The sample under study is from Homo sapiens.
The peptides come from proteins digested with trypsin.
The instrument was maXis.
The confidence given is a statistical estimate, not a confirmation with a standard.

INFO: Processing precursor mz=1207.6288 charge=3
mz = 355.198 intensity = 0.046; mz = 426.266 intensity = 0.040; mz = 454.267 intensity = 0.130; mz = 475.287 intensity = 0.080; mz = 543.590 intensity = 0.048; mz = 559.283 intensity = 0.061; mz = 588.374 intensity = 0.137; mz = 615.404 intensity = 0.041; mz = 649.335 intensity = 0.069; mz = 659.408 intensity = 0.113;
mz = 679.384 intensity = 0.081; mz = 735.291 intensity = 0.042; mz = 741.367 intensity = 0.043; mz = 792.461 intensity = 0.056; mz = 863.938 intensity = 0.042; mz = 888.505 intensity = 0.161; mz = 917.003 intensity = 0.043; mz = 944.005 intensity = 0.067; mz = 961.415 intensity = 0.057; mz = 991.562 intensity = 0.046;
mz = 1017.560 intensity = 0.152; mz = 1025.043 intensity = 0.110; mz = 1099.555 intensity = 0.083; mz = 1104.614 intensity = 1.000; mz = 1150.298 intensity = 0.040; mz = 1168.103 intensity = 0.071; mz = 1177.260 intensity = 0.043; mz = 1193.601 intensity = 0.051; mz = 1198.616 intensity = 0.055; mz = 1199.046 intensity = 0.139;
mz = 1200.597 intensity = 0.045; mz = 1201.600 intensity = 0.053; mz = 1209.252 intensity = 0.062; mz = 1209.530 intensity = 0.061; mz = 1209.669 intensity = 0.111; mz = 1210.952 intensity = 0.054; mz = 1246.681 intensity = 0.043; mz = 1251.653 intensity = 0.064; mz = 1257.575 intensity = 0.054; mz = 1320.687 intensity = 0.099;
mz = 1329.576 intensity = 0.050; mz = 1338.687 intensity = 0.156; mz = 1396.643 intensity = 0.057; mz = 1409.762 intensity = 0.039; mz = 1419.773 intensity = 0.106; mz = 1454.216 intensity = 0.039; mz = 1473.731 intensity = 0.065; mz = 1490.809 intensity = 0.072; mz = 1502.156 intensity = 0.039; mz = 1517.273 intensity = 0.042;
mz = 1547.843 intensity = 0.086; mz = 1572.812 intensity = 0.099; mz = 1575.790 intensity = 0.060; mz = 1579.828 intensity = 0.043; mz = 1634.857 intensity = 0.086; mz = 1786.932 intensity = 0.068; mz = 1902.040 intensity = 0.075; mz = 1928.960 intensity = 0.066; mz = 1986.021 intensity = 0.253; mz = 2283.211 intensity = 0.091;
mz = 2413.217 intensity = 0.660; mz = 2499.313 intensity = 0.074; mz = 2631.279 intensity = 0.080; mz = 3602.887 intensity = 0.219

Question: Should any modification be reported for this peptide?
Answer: None to report.

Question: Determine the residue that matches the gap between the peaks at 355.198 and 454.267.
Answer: A gap of 99.069 fits valine (V), residue mass 99.068.

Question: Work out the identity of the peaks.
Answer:
* 475.287 = y4
* 588.374 = y5
* 659.408 = y6
* 888.505 = y9
* 1017.560 = y10
* 1251.653 = y12
* 1338.687 = y13
* 1572.812 = y15
* 355.198 = b4
* 454.267 = b5
* 679.384 = b8
* 792.461 = b9
* 991.562 = b12
* 1419.773 = b15
* 1490.809 = b16
* 1547.843 = b17
* 1634.857 = b18
* 1902.040 = b21
* 2283.211 = b24
* 1320.687 = y13-H2O
* 1575.790 = y32-NH3 2+
* 2499.313 = b26-H2O
* 1201.600 = precursor-H2O 3+
* 649.335 = PVAFYA internal

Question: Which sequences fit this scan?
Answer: VTGPVPGALGAALWEAGSPVAFYASFSEGTAALQTVK - 0.99

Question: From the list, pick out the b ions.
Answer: b4, b5, b8, b9, b12, b15, b16, b17, b18, b21 and b24.

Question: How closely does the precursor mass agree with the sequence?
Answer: The theoretical value, m/z 1207.6260, yields a relative error of +2.3 ppm.